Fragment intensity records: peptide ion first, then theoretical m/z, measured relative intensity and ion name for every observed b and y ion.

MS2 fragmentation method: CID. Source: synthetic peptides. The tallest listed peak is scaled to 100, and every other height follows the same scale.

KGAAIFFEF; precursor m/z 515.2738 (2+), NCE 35
166.086,27 <y1>
186.124,1 <b2>
221.145,1 <b5++>
257.161,1 <b3>
295.129,10 <y2>
328.198,3 <b4>
368.213,3 <b7++>
432.734,22 <b8++>
441.282,51 <b5>
442.197,21 <y3>
588.350,22 <b6>
589.266,42 <y4>
702.350,3 <y5>
735.419,32 <b7>
773.387,1 <y6>
844.424,1 <y7>
864.461,100 <b8>
901.445,1 <y8>

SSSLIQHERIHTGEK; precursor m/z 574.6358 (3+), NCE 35
175.071,4 <b2>
262.103,2 <b3>
276.155,1 <y2>
286.145,1 <y5++>
333.177,1 <y3>
342.687,1 <y6++>
375.187,4 <b4>
377.198,1 <b7++>
420.738,3 <y7++>
434.225,5 <y4>
441.719,1 <b8++>
485.259,10 <y8++>
488.271,3 <b5>
519.770,4 <b9++>
553.789,27 <y9++>
616.330,1 <b6>
617.818,40 <y10++>
644.841,4 <b11++>
674.360,86 <y11++>
684.367,2 <y6>
695.365,2 <b12++>
730.902,36 <y12++>
753.389,3 <b7>
774.418,100 <y13++>
788.397,20 <b14++>
817.934,8 <y14++>
840.469,1 <y7>
882.432,2 <b8>
969.511,1 <y8>
1106.570,1 <y9>
1151.617,1 <b10>
1288.676,1 <b11>

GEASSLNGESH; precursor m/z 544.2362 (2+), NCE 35
156.077,2 <y1>
187.071,15 <b2>
243.109,11 <y2>
258.108,15 <b3>
272.112,1 <y5++>
345.140,12 <b4>
372.151,5 <y3>
372.170,5 <y7++>
415.686,8 <y8++>
429.173,23 <y4>
432.173,17 <b5>
451.204,100 <y9++>
656.300,61 <y6>
659.299,7 <b7>
716.321,1 <b8>
743.332,59 <y7>
830.364,41 <y8>
845.364,7 <b9>
901.401,25 <y9>
932.396,2 <b10>

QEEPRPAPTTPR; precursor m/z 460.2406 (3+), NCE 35
136.589,1 <y2++>
175.119,1 <y1>
187.113,1 <y3++>
258.108,6 <b2>
272.172,4 <y2>
286.164,32 <y5++>
320.656,1 <b5++>
321.682,1 <y6++>
369.182,29 <b6++>
370.208,24 <y7++>
373.219,8 <y3>
387.151,9 <b3>
474.267,11 <y4>
484.204,2 <b4>
496.785,100 <y9++>
554.275,2 <b10++>
561.307,36 <y10++>
571.320,33 <y5>
602.801,1 <b11++>
625.828,5 <y11++>
640.305,1 <b5>
642.357,1 <y6>
737.358,1 <b6>
739.410,3 <y7>
808.395,1 <b7>
895.511,1 <y8>
1006.495,1 <b9>

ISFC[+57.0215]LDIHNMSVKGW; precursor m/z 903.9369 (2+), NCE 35
262.119,4 <y2>
348.192,4 <b3>
390.214,49 <y3>
411.202,5 <y7++>
489.282,20 <y4>
508.222,14 <b4>
536.274,6 <y9++>
576.314,40 <y5>
616.284,5 <b10++>
621.307,11 <b5>
650.329,20 <y11++>
707.354,15 <y6>
709.334,14 <b12++>
730.345,22 <y12++>
736.333,43 <b6>
773.381,62 <b13++>
801.892,100 <b14++>
803.879,68 <y13++>
821.397,53 <y7>
849.417,37 <b7>
958.456,56 <y8>
986.476,49 <b8>
1071.540,47 <y9>
1100.519,28 <b9>
1186.567,46 <y10>
1231.560,46 <b10>
1299.651,19 <y11>
1318.592,28 <b11>
1417.660,76 <b12>
1459.682,4 <y12>
1545.755,6 <b13>
1602.777,1 <b14>
1606.750,3 <y13>

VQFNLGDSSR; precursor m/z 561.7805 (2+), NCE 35
175.119,1 <y1>
228.134,26 <b2>
261.119,1 <y5++>
262.151,2 <y2>
349.183,6 <y3>
375.203,8 <b3>
448.217,2 <y8++>
464.210,5 <y4>
489.246,5 <b4>
512.246,10 <y9++>
521.231,38 <y5>
602.330,15 <b5>
634.315,10 <y6>
659.351,2 <b6>
748.358,19 <y7>
774.378,3 <b7>
861.410,1 <b8>
895.427,100 <y8>
948.442,1 <b9>
1023.485,1 <y9>